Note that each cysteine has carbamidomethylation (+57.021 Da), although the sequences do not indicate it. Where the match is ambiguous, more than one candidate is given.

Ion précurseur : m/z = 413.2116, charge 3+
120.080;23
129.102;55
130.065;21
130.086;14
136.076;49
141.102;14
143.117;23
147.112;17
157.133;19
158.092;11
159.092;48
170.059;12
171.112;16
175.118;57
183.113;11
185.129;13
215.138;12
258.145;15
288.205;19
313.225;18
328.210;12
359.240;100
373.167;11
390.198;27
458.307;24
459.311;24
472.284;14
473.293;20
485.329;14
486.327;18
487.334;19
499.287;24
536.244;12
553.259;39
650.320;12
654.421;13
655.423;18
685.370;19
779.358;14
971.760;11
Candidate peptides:
1) KAIADWYNEK (prob. 99%)
Error: -0.7 ppm; Intensity explained: 39%; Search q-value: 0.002; Neutral mass: 1236.613 Da
Fragment matches:
- 129.102: y1-H2O
- 130.086: y1-NH3
- 136.076: imm(Y)
- 147.112: y1
- 159.092: imm(W)
- 183.113: b2-NH3
- 258.145: y2-H2O
- 313.225: b3
- 373.167: y3-NH3
- 390.198: y3
- 499.287: b5
- 536.244: y4-NH3
- 553.259: y4
- 685.370: b6

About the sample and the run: Sample organism: Homo sapiens. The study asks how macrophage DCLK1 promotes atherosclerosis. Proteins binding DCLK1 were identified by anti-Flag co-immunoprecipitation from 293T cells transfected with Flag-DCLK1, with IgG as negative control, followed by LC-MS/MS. Lysates of 293T cells transfected with Flag-DCLK1 were immunoprecipitated with anti-Flag antibody or control IgG on Protein A+G agarose; LC-MS/MS on Q Exactive Plus. Experimental condition: strain: HEK293T; material: cell lysate immunoprecipitate; genotype: Flag-DCLK1 overexpression; extract: co-immunoprecipitation. The digestion used trypsin. Fragment spectra were generated by HCD and measured on Q Exactive Plus.